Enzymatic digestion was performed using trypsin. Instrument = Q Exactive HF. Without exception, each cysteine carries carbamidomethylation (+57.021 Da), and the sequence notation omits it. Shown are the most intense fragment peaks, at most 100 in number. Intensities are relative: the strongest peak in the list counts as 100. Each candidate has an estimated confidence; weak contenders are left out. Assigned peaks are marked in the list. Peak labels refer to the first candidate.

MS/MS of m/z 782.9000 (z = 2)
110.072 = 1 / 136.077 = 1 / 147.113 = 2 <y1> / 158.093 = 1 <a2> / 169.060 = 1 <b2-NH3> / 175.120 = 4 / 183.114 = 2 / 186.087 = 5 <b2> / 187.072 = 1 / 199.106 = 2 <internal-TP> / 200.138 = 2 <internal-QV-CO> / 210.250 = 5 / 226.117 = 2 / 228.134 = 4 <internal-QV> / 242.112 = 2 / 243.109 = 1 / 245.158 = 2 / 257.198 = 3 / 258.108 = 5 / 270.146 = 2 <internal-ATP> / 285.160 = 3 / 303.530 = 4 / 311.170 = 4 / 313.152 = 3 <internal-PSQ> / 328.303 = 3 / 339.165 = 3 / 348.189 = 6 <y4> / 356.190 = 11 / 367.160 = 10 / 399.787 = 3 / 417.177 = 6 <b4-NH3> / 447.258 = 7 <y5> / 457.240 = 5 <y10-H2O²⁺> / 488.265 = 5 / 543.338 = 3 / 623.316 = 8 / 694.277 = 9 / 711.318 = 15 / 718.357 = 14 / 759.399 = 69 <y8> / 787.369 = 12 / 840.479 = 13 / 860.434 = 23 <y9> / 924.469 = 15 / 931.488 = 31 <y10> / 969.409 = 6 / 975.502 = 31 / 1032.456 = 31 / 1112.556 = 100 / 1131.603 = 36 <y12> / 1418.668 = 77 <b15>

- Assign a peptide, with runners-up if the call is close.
  1) ANFTSLATPSQVGSGK 99%

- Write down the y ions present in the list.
  y1, y4, y5, y8, y9, y10 and y12.

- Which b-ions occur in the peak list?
  b2 and b15.

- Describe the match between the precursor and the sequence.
  With a calculated m/z of 782.9019, the error comes to -2.5 ppm.

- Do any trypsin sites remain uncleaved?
  The peptide contains none.